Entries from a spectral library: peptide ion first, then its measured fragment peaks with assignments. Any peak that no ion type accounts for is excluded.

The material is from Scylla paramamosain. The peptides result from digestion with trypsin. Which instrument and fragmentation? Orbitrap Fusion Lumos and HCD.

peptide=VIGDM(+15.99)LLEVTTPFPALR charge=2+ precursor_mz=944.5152
120.081 731 imm F
175.119 999 y1
185.165 493 a2
213.159 191 b2
271.176 217 y2-NH3
282.181 234 internal PAL
286.140 336 internal IGD
288.203 185 y2
320.091 743 internal GDM(+15.99)
433.173 353 internal IGDM(+15.99)
439.266 759 y4-NH3
456.292 406 y4
683.386 242 y6-NH3
700.413 434 y6
801.461 187 y7
902.510 481 y8
1001.574 335 y9
1002.579 388 y9 M+1
1130.618 441 y10
1131.623 569 y10 M+1
1243.704 227 y11
Conf.: confident